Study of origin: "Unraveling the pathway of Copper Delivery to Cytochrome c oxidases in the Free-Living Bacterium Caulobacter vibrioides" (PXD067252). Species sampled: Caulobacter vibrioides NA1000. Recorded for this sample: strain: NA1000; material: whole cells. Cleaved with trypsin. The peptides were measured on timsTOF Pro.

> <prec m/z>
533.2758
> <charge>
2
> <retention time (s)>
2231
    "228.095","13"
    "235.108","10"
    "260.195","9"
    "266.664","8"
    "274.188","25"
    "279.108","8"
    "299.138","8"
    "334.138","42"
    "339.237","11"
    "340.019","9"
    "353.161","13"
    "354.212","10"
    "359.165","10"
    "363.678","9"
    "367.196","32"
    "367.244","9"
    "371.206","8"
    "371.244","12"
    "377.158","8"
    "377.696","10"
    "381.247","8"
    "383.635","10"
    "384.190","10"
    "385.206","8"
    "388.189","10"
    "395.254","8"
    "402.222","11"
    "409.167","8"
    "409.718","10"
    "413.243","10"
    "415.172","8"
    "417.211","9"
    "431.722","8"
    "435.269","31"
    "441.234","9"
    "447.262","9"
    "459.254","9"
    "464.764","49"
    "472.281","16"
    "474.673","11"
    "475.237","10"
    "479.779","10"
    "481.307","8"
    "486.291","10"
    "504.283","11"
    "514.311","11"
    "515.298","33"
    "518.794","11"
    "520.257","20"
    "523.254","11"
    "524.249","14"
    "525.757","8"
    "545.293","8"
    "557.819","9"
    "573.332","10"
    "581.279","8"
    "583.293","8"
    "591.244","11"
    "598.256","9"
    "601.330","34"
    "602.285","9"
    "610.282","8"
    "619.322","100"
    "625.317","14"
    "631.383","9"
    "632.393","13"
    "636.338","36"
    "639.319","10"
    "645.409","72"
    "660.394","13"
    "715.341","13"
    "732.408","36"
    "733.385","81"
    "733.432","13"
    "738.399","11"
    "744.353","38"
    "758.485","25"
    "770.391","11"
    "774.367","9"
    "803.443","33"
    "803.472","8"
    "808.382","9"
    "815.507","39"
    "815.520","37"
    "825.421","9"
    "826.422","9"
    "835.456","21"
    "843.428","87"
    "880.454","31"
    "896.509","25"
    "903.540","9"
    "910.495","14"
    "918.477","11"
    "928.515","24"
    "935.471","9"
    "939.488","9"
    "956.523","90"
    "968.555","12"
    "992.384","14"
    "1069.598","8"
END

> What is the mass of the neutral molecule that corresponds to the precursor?
Neutral mass: 1064.537 Da; formula: (m/z − 1.00728) × 2.

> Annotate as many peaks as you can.
274.188: y2 | 520.257: y4 | 619.322: y5 | 732.408: y6 | 803.443: y7 | 402.222: y7^2 | 918.477: y8 | 334.138: b3 | 371.206: y3-18 | 602.285: y5-17 | 235.108: a2

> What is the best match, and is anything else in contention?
{"FDAIVMDVR": "99%"}

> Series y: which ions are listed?
y2, y4, y5, y6, y7 and y8.

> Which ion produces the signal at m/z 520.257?
Assignment for m/z 520.257: y4, i.e. the last 4 residues (MDVR), charge 1+.

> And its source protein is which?
histidine kinase (CCNA_01777, A0A0H3C7D7), residues 489 to 497.